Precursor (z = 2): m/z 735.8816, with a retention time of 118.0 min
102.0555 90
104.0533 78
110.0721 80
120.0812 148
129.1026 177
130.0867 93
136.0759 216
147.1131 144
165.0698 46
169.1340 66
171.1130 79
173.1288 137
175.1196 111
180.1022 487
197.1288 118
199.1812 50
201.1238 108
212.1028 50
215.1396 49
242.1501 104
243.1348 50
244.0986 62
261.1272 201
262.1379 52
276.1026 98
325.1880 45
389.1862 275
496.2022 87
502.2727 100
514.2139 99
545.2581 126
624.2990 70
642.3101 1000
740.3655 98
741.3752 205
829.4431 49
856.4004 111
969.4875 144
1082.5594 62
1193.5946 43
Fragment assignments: 642.3101 y6, 389.1862 b3, 741.3752 y7, 261.1272 b2, 129.1026 y1-18, 147.1131 y1, 969.4875 y9, 545.2581 y5, 197.1288 b2-64, 856.4004 y8, 242.1501 internal QL, 502.2727 b4, 276.1026 internal M[+15.9949]Q, 130.0867 y1-17, 102.0555 E immonium, 496.2022 internal PPGED, 104.0533 M immonium, 624.2990 y6-18, 1082.5594 y10, 262.1379 y2, 829.4431 b7, 325.1880 b3-64, 1193.5946 y11-17
Suggested sequence: IM[+15.9949]QLLDVPPGEDK
Conf.: 0.99
Precursor mass error: +3.4 ppm
Intensity explained: 64%
Protein: Phenylalanine--tRNA ligase beta subunit (FARSB, Q9NSD9)
Observed mass: 1469.749 Da

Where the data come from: Taxon: Homo sapiens. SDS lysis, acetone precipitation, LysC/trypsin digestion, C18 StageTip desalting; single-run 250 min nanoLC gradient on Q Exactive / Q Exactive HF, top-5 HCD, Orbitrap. The proteins were cleaved with trypsin. The fragments were produced by HCD.